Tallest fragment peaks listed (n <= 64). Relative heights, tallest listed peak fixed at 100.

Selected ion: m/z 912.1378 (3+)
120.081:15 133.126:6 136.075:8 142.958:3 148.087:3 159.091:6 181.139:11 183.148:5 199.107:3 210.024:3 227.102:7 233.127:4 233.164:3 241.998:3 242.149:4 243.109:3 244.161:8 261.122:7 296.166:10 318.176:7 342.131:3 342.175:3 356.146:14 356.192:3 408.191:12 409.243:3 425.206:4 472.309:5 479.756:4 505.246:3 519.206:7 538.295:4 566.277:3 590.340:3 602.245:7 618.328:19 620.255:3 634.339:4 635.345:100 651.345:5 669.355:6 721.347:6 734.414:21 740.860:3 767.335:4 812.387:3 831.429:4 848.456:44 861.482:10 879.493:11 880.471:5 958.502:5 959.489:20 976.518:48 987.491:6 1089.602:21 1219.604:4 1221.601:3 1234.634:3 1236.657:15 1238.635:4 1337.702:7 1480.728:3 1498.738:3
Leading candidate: EK[Label:2H(4)]PYFPIPEEYTFIQNVPLEDR[Label:13C(6)] (prob. 99%)
Modifications: a SILAC label on K2 and a heavy SILAC label on R22 | Formula: C122[13C]6H182[2H]4N28O38 | Precursor error: -0.7 ppm | Backbone bonds with an ion: 14 of 21 | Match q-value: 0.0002 | Neutral mass: 2733.392 Da
Peak assignments:
120.081 15 Imm-F
133.126 6 none
136.075 8 Imm-Y
142.958 3 none
148.087 3 none
159.091 6 none
181.139 11 y1
183.148 5 none
199.107 3 internal-PE-CO
210.024 3 none
227.102 7 internal-PE
233.127 4 internal-PY-CO
233.164 3 none
241.998 3 none
242.149 4 internal-IQ
243.109 3 internal-QN
244.161 8 b2-H2O
261.122 7 internal-PY
296.166 10 y2
318.176 7 y5^2
342.131 3 none
342.175 3 internal-QNV
356.146 14 internal-PEE
356.192 3 internal-IQN
408.191 12 internal-PYF
409.243 3 none
425.206 4 y3
472.309 5 none
479.756 4 y8-H2O^2
505.246 3 internal-PYFP
519.206 7 internal-PEEY
538.295 4 y4
566.277 3 none
590.340 3 none
602.245 7 none
618.328 19 internal-PYFPI
620.255 3 internal-PEEYT
634.339 4 none
635.345 100 y5
651.345 5 b5-H2O
669.355 6 b5
721.347 6 none
734.414 21 y6
740.860 3 b12-H2O^2
767.335 4 none
812.387 3 none
831.429 4 y7-NH3
848.456 44 y7
861.482 10 b7-H2O
879.493 11 b7
880.471 5 none
958.502 5 y8-H2O
959.489 20 y8-NH3
976.518 48 y8
987.491 6 none
1089.602 21 y9
1219.604 4 none
1221.601 3 none
1234.634 3 b10
1236.657 15 y10
1238.635 4 none
1337.702 7 y11
1480.728 3 b12-H2O
1498.738 3 b12

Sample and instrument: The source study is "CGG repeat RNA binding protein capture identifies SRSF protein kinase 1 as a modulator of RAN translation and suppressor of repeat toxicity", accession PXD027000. Species of origin: Homo sapiens. Experimental condition: strain: HEK293T; material: cells; extract: FLAG pull-down of PP7-tagged RNA. Proteins were cut into peptides with trypsin. Fragmentation: HCD; instrument: Orbitrap Fusion.